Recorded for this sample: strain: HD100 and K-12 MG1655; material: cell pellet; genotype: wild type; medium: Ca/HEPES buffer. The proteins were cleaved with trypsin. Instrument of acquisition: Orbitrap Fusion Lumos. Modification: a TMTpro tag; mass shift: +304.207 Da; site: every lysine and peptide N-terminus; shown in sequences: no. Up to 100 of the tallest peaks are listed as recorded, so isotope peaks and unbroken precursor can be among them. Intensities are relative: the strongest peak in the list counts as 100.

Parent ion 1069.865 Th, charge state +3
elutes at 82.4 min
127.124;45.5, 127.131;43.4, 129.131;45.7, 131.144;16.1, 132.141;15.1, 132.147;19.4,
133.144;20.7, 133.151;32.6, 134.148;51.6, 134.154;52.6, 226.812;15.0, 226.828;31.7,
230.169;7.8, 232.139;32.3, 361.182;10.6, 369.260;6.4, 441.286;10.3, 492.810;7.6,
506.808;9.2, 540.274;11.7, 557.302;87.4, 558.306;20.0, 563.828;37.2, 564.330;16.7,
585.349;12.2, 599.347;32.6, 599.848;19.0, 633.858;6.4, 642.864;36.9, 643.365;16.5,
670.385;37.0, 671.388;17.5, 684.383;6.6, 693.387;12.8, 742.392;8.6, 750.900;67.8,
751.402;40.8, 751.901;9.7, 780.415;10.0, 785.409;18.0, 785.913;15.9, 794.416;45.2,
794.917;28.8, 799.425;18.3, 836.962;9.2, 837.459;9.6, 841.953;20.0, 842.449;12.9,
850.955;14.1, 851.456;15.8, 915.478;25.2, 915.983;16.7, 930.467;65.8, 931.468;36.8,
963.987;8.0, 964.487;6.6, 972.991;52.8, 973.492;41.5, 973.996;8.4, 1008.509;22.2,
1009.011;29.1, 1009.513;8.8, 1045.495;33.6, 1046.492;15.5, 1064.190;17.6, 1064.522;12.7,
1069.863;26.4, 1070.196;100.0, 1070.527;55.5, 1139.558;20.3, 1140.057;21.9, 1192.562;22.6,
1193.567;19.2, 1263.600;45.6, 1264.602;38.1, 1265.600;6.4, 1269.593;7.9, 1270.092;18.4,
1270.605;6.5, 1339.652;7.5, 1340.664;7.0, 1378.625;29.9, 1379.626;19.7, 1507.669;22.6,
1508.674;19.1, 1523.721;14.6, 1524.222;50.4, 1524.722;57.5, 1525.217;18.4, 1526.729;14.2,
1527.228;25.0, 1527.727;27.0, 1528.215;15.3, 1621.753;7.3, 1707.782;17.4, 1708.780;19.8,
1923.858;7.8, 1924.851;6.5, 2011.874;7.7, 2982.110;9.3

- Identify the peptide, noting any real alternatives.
  KGSMNASTDSLEDAFDMELPVEGR (99%)

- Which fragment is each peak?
  * 127.12 = tag reporter
* 127.13 = tag reporter
* 129.13 = tag reporter
* 131.14 = tag reporter
* 132.14 = tag reporter
* 132.15 = tag reporter
* 133.14 = tag reporter
* 133.15 = tag reporter
* 134.15 = tag reporter
* 134.15 = tag reporter
* 232.14 = y2
* 361.18 = y3
* 369.26 = b1(2+)
* 441.29 = b3(2+)
* 506.81 = b4(2+)
* 540.27 = y5-NH3
* 557.30 = y5
* 558.31 = y5 M+1
* 563.83 = b5(2+)
* 564.33 = b5(2+) M+1
* 599.35 = b6(2+)
* 599.85 = b6(2+) M+1
* 633.86 = b7-H2O(2+)
* 642.86 = b7(2+)
* 643.37 = b7(2+) M+1
* 670.39 = y6
* 671.39 = y6 M+1
* 684.38 = b8-H2O(2+)
* 693.39 = b8(2+)
* 742.39 = b9-NH3(2+)
* 750.90 = b9(2+)
* 751.40 = b9(2+) M+1
* 751.90 = b9(2+) M+2
* 785.41 = b10-H2O(2+)
* 785.91 = b10-H2O(2+) M+1
* 794.42 = b10(2+)
* 794.92 = b10(2+) M+1
* 799.43 = y7
* 841.95 = b11-H2O(2+)
* 842.45 = b11-H2O(2+) M+1
* 850.96 = b11(2+)
* 851.46 = b11(2+) M+1
* 915.48 = b12(2+)
* 915.98 = b12(2+) M+1
* 930.47 = y8
* 931.47 = y8 M+1
* 963.99 = b13-H2O(2+)
* 964.49 = b13-H2O(2+) M+1
* 972.99 = b13(2+)
* 973.49 = b13(2+) M+1
* 974.00 = b13(2+) M+2
* 1008.51 = b14(2+)
* 1009.01 = b14(2+) M+1
* 1009.51 = b14(2+) M+2
* 1045.50 = y9
* 1046.49 = y9 M+1
* 1064.19 = precursor-NH3(3+)
* 1064.52 = precursor-NH3(3+) M+1
* 1069.86 = precursor(3+)
* 1139.56 = b16(2+)
* 1140.06 = b16(2+) M+1
* 1192.56 = y10
* 1193.57 = y10 M+1
* 1263.60 = y11
* 1264.60 = y11 M+1
* 1265.60 = y11 M+2
* 1269.59 = b18(2+)
* 1270.09 = b18(2+) M+1
* 1270.61 = b18(2+) M+2
* 1378.63 = y12
* 1379.63 = y12 M+1
* 1507.67 = y13
* 1508.67 = y13 M+1
* 1707.78 = y15
* 1708.78 = y15 M+1
* 1923.86 = y17
* 1924.85 = y17 M+1

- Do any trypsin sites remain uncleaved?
  Total missed: 1 (after K1).